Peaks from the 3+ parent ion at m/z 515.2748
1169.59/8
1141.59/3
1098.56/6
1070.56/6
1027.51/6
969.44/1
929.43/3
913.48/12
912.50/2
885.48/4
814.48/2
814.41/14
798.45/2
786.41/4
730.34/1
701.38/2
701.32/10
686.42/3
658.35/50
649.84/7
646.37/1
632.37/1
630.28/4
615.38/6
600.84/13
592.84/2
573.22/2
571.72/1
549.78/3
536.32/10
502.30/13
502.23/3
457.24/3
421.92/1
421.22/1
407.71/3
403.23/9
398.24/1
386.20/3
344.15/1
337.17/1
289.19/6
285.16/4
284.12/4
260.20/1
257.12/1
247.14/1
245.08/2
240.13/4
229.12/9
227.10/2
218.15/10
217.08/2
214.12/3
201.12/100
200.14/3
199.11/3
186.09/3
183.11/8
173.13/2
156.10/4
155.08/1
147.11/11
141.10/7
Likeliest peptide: DLDETRQAIVNAAK, 0.99
Modified residues: none; Elemental formula: C64H110N20O24; Error: +1.5 ppm; Intensity explained: 67%; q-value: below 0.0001; Protein's organism: Mus musculus; Stretches of unproven order: D1-L2, T5-R6
Labelled peaks: 147.11 is y1; 186.09 is int(NA); 200.14 is y2-H2O; 201.12 is a2; 214.12 is int(VN); 217.08 is int(DE-CO); 218.15 is y2; 229.12 is b2; 245.08 is int(DE); 257.12 is int(NAA); 285.16 is int(VNA); 289.19 is y3; 344.15 is b3; 386.20 is y4-NH3; 398.24 is int(AIVN); 403.23 is y4; 502.23 is int(DETR); 502.30 is y5; 536.32 is y10++; 600.84 is y11++; 615.38 is y6; 649.84 is y12-NH3++; 658.35 is y12++; 686.42 is y7; 730.34 is b6; 814.48 is y8; 929.43 is b8; 1141.59 is b10

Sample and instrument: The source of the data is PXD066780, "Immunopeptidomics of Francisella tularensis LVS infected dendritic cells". The study identifies MHC class II peptides from Francisella tularensis presented by mouse bone marrow-derived dendritic cells infected with the LVS strain or its dsbA deletion mutant, with lipopolysaccharide-stimulated uninfected cells as controls. It also compares the proteomes of in vitro cultured LVS and LVS dsbA mutant bacteria by label-free quantitation. Note that the peptides were measured with no protease digestion. Instrument | Q Exactive.